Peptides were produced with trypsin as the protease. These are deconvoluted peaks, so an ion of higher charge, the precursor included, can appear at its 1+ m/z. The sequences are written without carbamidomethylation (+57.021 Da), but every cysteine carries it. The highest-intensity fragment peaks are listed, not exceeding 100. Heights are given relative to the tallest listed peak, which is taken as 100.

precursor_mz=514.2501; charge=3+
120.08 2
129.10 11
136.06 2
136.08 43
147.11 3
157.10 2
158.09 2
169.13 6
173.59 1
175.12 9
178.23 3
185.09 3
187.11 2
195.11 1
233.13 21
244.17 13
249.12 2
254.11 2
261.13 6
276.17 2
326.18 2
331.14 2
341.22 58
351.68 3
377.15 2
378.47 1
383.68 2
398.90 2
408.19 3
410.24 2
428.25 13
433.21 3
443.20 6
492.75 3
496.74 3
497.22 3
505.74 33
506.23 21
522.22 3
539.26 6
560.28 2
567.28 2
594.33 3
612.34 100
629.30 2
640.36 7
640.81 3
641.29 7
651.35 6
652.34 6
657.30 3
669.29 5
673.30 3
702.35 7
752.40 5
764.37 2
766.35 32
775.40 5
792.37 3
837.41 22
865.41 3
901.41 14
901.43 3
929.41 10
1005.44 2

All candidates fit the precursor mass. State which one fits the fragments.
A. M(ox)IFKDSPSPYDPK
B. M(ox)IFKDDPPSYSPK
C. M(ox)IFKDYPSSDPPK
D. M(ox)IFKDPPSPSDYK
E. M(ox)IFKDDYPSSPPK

The answer is E. Counting the matched b and y ions gives 7 for A, 10 for B, 8 for C, 6 for D and 13 for E.

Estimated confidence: secure, 99%
Peak labels:
- 147.11: y1 +K
- 244.17: y2 +P
- 341.22: y3 +P
- 428.25: y4 +S
- 612.34: y6 +PS
- 775.40: y7 +Y
- 567.28: y10 2+ +KDD
- 640.81: y11 2+ +F
- 261.13: b2 +M(ox)I
- 408.19: b3 +F
- 766.35: b6 +KDD
- 383.68: b6 2+
- 929.41: b7 +Y
- 129.10: y1-H2O
- 410.24: y4-H2O
- 594.33: y6-H2O
- 702.35: b6-CH4SO
- 865.41: b7-CH4SO
- 233.13: a2
- 901.41: a7
- 157.10: internal-PS-CO
- 185.09: internal-PS
- 195.11: internal-PP
- 276.17: internal-FK
- 522.22: internal-KDDY
- 120.08: immonium F
- 136.08: immonium Y